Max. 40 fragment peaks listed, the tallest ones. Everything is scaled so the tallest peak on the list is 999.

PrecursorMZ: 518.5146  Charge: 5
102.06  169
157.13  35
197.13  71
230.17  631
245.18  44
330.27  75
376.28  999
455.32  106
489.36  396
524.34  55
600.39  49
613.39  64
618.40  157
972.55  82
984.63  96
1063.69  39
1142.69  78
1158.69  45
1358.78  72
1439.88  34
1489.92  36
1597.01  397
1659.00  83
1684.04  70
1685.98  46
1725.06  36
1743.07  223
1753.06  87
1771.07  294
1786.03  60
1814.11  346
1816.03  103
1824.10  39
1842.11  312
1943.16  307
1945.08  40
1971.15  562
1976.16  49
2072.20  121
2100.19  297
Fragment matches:
y1 +K(+229.16): 376.28
y2 +L: 489.36
y2²⁺: 245.18
y3 +E: 618.40
y12: 1976.16
b2 +K(+229.16)P: 455.32
b4 +SA: 613.39
b9: 1597.01
b10 +S: 1684.04
b11 +S: 1771.07
b12 +A: 1842.11
b13 +E: 1971.15
b14 +E: 2100.19
y3-H2O: 600.39
b3-H2O: 524.34
b11-H2O: 1753.06
b12-H2O: 1824.10
a1: 330.27
a11: 1743.07
a12: 1814.11
a13: 1943.16
a14: 2072.20
PK(+229.16)K(+229.16)GD internal: 984.63
imm E: 102.06
whole tag: 230.17
Sequences that fit:
1) K(+229.16)PSAPK(+229.16)K(+229.16)GDSSAEELK(+229.16) - 0.70
2) (+229.16)-KPSAPK(+229.16)K(+229.16)GDSSAEELK(+229.16) - 0.25
Localization is not certain.
Precursor neutral mass: 2587.537 Da

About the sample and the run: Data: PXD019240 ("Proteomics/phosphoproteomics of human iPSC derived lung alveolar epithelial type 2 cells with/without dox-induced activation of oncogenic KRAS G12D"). Species sampled: Homo sapiens. Sample details: strain: iPSC line with NKX2-1 GFP and SFTPC tdTomato reporters; material: iPSC-derived alveolar epithelial type 2 cells; genotype: doxycycline-inducible KRAS G12D in AAVS1; extract: whole proteome; tmt mix: doxycycline vs vehicle. Proteins were cut into peptides with trypsin. Instrument | Q Exactive HF-X. Peaks come from MaxQuant's processed lists, in which most multiply charged fragments are given as 1+.